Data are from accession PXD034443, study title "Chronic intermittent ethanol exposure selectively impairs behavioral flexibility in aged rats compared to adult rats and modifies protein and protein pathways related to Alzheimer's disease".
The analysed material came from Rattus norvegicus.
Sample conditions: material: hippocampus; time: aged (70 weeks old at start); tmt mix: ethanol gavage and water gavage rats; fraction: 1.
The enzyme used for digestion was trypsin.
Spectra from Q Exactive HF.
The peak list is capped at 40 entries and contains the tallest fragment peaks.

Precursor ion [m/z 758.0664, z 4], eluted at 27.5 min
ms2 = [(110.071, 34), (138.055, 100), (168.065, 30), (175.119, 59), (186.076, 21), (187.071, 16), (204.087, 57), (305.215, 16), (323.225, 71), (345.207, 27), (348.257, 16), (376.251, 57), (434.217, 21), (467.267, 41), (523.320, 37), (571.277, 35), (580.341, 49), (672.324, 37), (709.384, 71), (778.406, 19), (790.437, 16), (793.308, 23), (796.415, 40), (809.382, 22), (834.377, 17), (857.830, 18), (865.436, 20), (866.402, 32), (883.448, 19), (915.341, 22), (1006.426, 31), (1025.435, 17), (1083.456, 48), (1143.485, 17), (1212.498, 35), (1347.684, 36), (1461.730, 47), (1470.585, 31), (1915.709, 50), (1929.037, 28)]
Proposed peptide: [TMTpro]-AFGESSTESDEDEEEGC[Carbamidomethyl]GHTHC[Carbamidomethyl]VR
Probability correct: 99%
Other possibilities: none
Mass error: -0.2 ppm; Backbone bonds with an ion: 18 of 23; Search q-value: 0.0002; Species: Rattus norvegicus; Measured neutral mass: 3028.236 Da; Residues whose order the peaks leave open: T7-S9, G16-C17, C22-V23
Peak assignments:
- y1, 175.119
- y3, 434.217
- y4, 571.277
- y5, 672.324
- y6, 809.382
- y7, 866.402
- y9, 1083.456
- y10, 1212.498
- y12, 1470.585
- y13++, 793.308
- y14++, 857.830
- y15++, 915.341
- b1, 376.251
- b2, 523.320
- b3, 580.341
- b4, 709.384
- b5, 796.415
- b6, 883.448
- b5-H2O, 778.406
- b6-H2O, 865.436
- a1, 348.257
- int. GE, 187.071
- imm H, 110.071
- intact tag, 305.215